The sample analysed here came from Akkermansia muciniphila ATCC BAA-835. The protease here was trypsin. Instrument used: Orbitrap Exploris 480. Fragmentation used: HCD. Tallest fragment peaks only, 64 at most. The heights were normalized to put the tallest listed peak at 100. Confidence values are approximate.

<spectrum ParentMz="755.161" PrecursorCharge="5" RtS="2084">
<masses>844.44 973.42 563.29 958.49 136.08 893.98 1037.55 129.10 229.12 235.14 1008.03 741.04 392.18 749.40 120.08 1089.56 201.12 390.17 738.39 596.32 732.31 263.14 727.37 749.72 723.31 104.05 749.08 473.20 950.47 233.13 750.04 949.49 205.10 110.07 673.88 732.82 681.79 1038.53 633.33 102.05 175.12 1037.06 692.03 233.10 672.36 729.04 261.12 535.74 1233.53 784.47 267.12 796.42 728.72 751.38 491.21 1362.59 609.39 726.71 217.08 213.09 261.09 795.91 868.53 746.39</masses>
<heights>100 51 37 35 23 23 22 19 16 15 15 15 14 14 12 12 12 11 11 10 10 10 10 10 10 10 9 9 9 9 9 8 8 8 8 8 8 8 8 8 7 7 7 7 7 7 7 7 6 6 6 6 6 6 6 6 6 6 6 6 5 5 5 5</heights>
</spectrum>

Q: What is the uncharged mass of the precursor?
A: Result 3770.769 Da; calc: (m/z − 1.00728) × 5.

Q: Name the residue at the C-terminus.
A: Arginine, R.

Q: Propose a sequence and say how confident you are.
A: DENDRLTEPYETMYVEVPDEHANGVMKLLHAR - 99%

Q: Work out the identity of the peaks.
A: imm(E) = 102.05, imm(M) = 104.05, imm(H) = 110.07, imm(Y) = 136.08, y(1) = 175.12, internal VE-28 = 201.12, internal TM-28 = 205.10, internal PD = 213.09, a(2) = 217.08, internal VE = 229.12, internal TM = 233.10, internal PY-28 = 233.13, internal YV-28 = 235.14, internal PY = 261.12, internal YV = 263.14, internal EPY = 390.17, internal YVE = 392.18, b(9)^2 = 535.74, y(15)^3 = 563.29, y(16)^3 = 596.32, y(5) = 609.39, y(18)^3 = 672.36, y(12)^2 = 673.88, b(11)^2 = 681.79, b(12)-18^2 = 723.31, y(19)^3 = 726.71, b(12)^2 = 732.31, y(13)^2 = 738.39, y(14)^2 = 795.91, y(14)^2+i = 796.42, y(15)^2 = 844.44, y(7) = 868.53, y(16)^2 = 893.98, y(17)-18^2 = 949.49, y(17)^2 = 958.49, b(8) = 973.42, y(18)^2 = 1008.03, y(19)^2 = 1089.56, b(10) = 1233.53, b(11) = 1362.59

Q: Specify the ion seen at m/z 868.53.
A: mz=868.53; ion=y(7); description=the last 7 residues (MKLLHAR), charge 1+